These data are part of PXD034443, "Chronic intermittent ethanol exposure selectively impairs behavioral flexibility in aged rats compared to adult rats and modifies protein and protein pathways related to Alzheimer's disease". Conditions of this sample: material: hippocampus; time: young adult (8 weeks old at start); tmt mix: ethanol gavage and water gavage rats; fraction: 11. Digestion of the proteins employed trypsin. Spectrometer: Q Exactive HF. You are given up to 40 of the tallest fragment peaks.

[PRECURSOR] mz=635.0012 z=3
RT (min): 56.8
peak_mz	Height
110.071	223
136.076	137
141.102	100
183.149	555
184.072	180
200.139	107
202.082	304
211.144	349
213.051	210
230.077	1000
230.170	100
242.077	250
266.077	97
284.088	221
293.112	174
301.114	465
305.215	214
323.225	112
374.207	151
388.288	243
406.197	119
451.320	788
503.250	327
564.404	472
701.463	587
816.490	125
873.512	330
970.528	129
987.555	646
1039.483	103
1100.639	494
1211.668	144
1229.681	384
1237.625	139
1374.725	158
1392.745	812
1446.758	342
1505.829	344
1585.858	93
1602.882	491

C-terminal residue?
Lysine, written K.

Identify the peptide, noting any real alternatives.
NDAPLYEINGDHLK[TMTpro] [99%]

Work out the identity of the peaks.
imm H	110.071
imm Y	136.076
internal PL-CO	183.149
a_2	202.082
internal PL	211.144
b_2-NH3	213.051
b_2	230.077
b_3-NH3	284.088
internal YE	293.112
b_3	301.114
intact tag	305.215
internal PLY	374.207
internal LYE	406.197
y_1	451.320
internal PLYE	503.250
y_2	564.404
y_3	701.463
y_4	816.490
y_5	873.512
y_6-NH3	970.528
y_6	987.555
y_7	1100.639
y_8-H2O	1211.668
y_8	1229.681
y_9-H2O	1374.725
y_9	1392.745
y_10	1505.829
y_11-NH3	1585.858
y_11	1602.882

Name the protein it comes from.
Glypican 4 (Gpc4, Q642B0), residues 45 to 58.

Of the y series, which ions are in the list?
y1, y2, y3, y4, y5, y6, y7, y8, y9, y10 and y11.

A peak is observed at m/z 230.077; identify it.
m/z 230.077 is due to b_2, that is, the first 2 residues (ND), charge 1+.

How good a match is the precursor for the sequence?
By calculation the m/z is 635.0009, which means an error of +0.5 ppm.